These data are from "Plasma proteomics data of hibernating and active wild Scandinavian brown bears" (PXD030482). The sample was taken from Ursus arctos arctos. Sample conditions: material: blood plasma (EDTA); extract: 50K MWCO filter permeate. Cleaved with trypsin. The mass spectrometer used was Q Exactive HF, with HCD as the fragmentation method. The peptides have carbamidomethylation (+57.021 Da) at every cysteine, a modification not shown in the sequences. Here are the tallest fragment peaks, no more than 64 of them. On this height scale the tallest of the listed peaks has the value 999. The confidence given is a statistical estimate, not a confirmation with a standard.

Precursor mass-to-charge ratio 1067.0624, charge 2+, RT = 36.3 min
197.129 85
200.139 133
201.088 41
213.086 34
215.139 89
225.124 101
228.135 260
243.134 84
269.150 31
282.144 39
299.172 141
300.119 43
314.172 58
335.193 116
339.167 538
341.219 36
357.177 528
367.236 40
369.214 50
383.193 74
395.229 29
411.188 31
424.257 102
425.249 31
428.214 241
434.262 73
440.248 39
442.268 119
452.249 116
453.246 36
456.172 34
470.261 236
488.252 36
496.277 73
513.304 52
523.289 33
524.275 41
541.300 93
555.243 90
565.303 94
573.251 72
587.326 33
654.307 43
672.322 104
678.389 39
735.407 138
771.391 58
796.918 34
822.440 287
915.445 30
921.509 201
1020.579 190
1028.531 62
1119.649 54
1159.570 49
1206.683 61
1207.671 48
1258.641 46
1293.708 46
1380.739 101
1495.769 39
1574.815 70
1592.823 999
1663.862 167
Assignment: EINLAPDSSSVVVSGLMVSTK (99%)
Modifications: none; Error: +3.2 ppm; Explained intensity: 77%; Observed mass: 2132.110 Da; Residues whose order the peaks leave open: E1-I2, S19-K21
Fragment ions:
197.129 85 unknown
200.139 133 int. IN-CO
201.088 41 unknown
213.086 34 int. PD
215.139 89 a2
225.124 101 b2-H2O
228.135 260 int. IN
243.134 84 b2
269.150 31 unknown
282.144 39 unknown
299.172 141 int. NLA
300.119 43 int. PDS
314.172 58 unknown
335.193 116 y3
339.167 538 b3-H2O
341.219 36 int. INL
357.177 528 b3
367.236 40 unknown
369.214 50 unknown
383.193 74 unknown
395.229 29 unknown
411.188 31 unknown
424.257 102 unknown
425.249 31 unknown
428.214 241 unknown
434.262 73 y4
440.248 39 unknown
442.268 119 a4
452.249 116 b4-H2O
453.246 36 unknown
456.172 34 unknown
470.261 236 b4
488.252 36 unknown
496.277 73 unknown
513.304 52 a5
523.289 33 b5-H2O
524.275 41 b5-NH3
541.300 93 b5
555.243 90 unknown
565.303 94 y5
573.251 72 int. PDSSSV
587.326 33 unknown
654.307 43 unknown
672.322 104 unknown
678.389 39 y6
735.407 138 y7
771.391 58 unknown
796.918 34 y16 2+
822.440 287 y8
915.445 30 unknown
921.509 201 y9
1020.579 190 y10
1028.531 62 unknown
1119.649 54 y11
1159.570 49 unknown
1206.683 61 y12
1207.671 48 unknown
1258.641 46 unknown
1293.708 46 y13
1380.739 101 y14
1495.769 39 y15
1574.815 70 y16-H2O
1592.823 999 y16
1663.862 167 y17